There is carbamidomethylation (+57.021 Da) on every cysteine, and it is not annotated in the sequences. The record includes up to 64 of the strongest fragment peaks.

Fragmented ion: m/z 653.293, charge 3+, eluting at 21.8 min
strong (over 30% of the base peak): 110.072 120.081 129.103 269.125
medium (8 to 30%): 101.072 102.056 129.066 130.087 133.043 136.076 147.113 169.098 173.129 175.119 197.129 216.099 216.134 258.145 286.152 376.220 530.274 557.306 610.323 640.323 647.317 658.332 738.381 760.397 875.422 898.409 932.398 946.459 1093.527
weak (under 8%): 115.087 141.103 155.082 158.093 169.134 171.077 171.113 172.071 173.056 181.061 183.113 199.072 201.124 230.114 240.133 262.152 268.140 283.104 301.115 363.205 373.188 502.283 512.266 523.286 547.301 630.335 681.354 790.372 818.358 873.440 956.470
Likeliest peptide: ERPFQCNQCGASFTQK
ID confidence: 99%
Elemental formula: C81H124N26O27S2 | Calculated mass: 1956.8571 Da | Share of listed intensity explained: 56% | Bonds covered: 12 of 15
Fragment annotation: y1 = 147.113; y3 = 376.220; y4 = 523.286; y4(2+) = 262.152; y5 = 610.323; y6 = 681.354; y7 = 738.381; y8 = 898.409; b2 = 286.152; b4 = 530.274; b5 = 658.332; b6 = 818.358; b7 = 932.398; y1-18 = 129.103; y1-17 = 130.087; y2-17 = 258.145; b2-18 = 268.140; b2-17 = 269.125; b4-18 = 512.266; b5-18 = 640.323; a1 = 102.056; a5 = 630.335; a6 = 790.372; internal GAS = 216.099; internal PFQ = 373.188; immonium Q = 101.072; immonium F = 120.081; immonium C(cam) = 133.043

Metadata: Origin (species): Homo sapiens. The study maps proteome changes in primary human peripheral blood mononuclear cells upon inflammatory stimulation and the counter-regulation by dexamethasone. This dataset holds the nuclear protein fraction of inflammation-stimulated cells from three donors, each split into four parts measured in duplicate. MS2 fragmentation method: HCD.